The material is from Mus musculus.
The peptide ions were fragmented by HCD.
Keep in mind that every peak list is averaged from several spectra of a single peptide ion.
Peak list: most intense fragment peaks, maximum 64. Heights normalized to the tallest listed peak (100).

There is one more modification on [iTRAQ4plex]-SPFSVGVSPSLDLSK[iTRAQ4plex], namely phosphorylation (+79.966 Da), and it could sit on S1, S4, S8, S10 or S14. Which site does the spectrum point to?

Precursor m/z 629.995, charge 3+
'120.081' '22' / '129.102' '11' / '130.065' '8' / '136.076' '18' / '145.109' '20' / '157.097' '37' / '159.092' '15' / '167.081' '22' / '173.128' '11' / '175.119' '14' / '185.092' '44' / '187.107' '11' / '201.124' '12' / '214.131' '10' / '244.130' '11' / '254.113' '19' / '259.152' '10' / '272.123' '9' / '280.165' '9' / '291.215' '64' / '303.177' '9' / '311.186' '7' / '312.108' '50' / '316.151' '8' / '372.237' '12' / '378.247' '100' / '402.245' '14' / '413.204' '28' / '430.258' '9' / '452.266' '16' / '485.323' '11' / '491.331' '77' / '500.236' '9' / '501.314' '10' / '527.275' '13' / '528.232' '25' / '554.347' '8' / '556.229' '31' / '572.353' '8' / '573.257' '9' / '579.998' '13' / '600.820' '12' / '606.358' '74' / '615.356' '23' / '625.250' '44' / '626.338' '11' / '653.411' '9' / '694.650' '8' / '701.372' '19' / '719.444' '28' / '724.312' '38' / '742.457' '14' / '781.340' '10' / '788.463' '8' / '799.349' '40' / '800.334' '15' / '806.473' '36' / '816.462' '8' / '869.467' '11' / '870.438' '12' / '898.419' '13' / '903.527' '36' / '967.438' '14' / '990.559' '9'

The observation of b1 at 312.108 and b3 at 556.229 is consistent with S1 and inconsistent with S4. Checked against b1 at 312.108, b3 at 556.229 and b6 at 799.349: S1 fits, no fit for S8. The signal assigned to b1 at 312.108, b6 at 799.349 and y7 at 903.527 is compatible with S1 and not with S10. Site assignment: S1 ([iTRAQ4plex]-S[Phospho]PFSVGVSPSLDLSK[iTRAQ4plex]).

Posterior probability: 0.99
Labelled peaks: 120.081 immonium F; 129.102 internal VG-CO; 145.109 whole tag; 157.097 internal VG; 167.081 internal SP-H2O; 173.128 internal SL-CO; 185.092 internal SP; 187.107 internal SV; 201.124 internal SL; 244.130 internal SVG; 254.113 internal SPS-H2O; 272.123 internal SPS; 291.215 y1; 311.186 b2-H3PO4; 312.108 b1; 316.151 internal SLD; 378.247 y2; 413.204 internal PSLD; 452.266 y7^2; 491.331 y3; 528.232 a3; 556.229 b3; 606.358 y4; 625.250 b4-H2O; 701.372 b6-H3PO4; 719.444 y5; 724.312 b5-H2O; 781.340 b6-H2O; 788.463 y6-H2O; 799.349 b6; 806.473 y6; 898.419 b7; 903.527 y7; 967.438 b8-H2O; 990.559 y8